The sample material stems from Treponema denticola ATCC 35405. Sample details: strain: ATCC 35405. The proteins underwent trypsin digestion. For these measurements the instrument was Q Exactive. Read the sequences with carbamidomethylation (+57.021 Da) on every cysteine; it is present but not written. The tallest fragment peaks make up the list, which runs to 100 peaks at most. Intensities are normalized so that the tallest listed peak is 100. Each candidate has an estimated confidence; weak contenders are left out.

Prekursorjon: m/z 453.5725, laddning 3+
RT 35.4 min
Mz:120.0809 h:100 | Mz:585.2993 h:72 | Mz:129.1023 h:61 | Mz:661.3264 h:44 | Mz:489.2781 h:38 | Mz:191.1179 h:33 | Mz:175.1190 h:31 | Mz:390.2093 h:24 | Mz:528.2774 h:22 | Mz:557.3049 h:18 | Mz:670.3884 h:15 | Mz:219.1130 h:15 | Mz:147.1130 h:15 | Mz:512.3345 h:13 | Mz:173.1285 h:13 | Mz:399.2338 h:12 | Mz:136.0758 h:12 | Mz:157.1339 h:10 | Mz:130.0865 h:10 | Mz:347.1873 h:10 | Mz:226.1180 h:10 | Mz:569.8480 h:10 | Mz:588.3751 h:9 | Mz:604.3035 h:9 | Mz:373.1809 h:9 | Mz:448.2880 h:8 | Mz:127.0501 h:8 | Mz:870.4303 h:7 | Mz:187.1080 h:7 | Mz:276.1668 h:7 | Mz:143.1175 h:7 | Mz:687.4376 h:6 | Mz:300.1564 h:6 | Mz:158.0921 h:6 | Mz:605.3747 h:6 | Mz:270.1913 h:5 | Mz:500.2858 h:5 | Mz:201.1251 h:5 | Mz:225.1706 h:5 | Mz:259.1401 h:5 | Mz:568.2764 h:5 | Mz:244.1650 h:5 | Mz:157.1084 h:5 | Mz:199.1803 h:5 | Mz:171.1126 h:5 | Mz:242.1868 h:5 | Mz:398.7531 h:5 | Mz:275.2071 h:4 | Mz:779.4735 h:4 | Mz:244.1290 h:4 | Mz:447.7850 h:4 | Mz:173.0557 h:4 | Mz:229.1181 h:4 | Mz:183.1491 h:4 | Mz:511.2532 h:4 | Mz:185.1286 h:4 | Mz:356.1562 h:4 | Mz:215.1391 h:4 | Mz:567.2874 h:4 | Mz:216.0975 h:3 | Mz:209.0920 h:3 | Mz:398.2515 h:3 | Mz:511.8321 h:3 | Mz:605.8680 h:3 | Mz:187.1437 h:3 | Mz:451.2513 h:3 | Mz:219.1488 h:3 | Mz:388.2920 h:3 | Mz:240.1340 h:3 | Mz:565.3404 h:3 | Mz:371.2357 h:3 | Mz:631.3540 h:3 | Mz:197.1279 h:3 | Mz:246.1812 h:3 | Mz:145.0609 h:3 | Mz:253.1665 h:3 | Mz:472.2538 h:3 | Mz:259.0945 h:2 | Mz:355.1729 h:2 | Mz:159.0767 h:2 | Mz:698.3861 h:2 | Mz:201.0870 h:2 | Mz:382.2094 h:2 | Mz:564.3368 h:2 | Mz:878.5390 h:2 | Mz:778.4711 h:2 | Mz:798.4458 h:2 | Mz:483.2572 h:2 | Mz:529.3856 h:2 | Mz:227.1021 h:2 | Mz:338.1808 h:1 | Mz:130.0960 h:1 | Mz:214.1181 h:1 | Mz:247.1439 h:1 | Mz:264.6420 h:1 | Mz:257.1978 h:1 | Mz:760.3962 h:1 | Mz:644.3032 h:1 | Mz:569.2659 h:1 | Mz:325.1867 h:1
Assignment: RLEEGIGDVNTR 99%
Chemical formula: C55H95N19O21 | Theoretical neutral mass: 1357.6950 Da | Cleavages seen: 10 of 11 | Protein match: Uncharacterized protein (TDE_2293, Q73KC5) | Species: Treponema denticola | Neutral mass: 1357.696 Da | Order not shown by the fragments: R1-L2
Peak annotations: 157.1084 = y1-H2O, 158.0921 = y1-NH3, 175.1190 = y1, 191.1179 = b3-H2O 2+, 253.1665 = b2-NH3, 259.1401 = y2-NH3, 264.6420 = b4 2+, 270.1913 = b2, 276.1668 = y2, 300.1564 = int EGI, 371.2357 = a3, 373.1809 = y3-NH3, 382.2094 = b3-NH3, 390.2093 = y3, 399.2338 = b3, 472.2538 = y4-NH3, 489.2781 = y4, 500.2858 = a4, 511.2532 = b4-NH3, 528.2774 = b4, 557.3049 = a5, 567.2874 = b5-H2O, 568.2764 = b5-NH3, 585.2993 = b5, 604.3035 = y5, 644.3032 = y6-NH3, 661.3264 = y6, 670.3884 = a6, 698.3861 = b6, 870.4303 = b8